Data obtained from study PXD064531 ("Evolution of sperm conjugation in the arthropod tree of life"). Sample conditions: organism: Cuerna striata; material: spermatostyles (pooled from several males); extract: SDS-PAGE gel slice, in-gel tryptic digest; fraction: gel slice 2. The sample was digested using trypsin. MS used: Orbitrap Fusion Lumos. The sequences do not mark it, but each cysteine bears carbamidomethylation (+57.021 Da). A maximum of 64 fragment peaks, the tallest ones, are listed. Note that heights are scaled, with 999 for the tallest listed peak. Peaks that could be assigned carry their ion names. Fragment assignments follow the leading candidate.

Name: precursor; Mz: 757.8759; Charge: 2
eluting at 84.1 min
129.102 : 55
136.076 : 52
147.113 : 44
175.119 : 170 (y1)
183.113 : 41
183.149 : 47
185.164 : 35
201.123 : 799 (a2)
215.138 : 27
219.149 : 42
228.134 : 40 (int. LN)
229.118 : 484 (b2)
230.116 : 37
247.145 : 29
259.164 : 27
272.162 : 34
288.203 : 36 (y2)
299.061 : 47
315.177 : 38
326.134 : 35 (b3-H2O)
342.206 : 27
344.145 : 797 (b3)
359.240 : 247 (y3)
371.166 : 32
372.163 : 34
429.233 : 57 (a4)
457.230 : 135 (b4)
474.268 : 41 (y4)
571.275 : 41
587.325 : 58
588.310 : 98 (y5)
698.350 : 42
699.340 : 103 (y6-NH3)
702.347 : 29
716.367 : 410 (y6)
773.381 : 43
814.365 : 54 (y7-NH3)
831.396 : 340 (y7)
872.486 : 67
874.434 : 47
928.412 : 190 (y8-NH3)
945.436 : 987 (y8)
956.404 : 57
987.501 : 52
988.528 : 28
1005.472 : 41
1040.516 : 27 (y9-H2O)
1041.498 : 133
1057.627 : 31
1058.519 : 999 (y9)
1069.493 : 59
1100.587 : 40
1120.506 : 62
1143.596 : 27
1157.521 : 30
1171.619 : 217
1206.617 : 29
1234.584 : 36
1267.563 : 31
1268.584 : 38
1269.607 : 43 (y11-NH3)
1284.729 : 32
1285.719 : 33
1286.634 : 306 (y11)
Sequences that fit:
1) DIDILNDQNDALR 0.99
Modified residues: none
Molecular formula: C62H103N19O25
Calculated mass: 1513.7372 Da
Precursor error: -0.0 ppm
Bond coverage: 11 of 12
Protein: Uncharacterized protein (g.37650, A0A1B6GP07)
Observed mass: 1513.737 Da
Residues the ladder does not order: D1-I2